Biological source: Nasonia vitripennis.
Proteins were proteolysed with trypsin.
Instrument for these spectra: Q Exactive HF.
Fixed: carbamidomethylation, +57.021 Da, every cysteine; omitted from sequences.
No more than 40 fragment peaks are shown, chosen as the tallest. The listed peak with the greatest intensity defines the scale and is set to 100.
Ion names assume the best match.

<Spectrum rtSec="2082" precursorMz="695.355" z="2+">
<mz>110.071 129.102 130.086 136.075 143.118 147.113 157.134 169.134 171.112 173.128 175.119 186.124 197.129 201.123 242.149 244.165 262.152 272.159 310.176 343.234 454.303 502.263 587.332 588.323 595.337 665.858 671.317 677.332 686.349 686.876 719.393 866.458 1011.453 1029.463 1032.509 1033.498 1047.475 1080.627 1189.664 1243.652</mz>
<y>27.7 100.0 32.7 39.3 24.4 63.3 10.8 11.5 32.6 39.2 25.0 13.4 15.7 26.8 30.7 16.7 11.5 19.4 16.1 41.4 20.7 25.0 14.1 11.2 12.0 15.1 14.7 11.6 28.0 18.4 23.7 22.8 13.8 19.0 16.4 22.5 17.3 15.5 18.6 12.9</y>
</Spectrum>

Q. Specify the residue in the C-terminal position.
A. It is lysine (K).

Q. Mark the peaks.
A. 147.113 is y1 +K; 343.234 is y3 +PV; 719.393 is y7; 866.458 is y8 +F; 502.263 is y9 2+ +H; 272.159 is b3 +ASL; 671.317 is b6 +DHF; 1047.475 is b10; 129.102 is y1-H2O; 130.086 is y1-NH3; 1029.463 is b10-H2O; 244.165 is a3; 686.349 is precursor-H2O 2+; 110.071 is immonium H

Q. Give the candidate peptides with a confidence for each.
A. ASLDHFTSSTPVK [99%]

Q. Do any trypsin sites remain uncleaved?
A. It has none.

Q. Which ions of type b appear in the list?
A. b3, b6 and b10.

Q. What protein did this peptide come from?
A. Nucleolar protein 4 helical domain-containing protein (A0A7M7PZI3), residues 417 to 429 (shared; other genes: 4).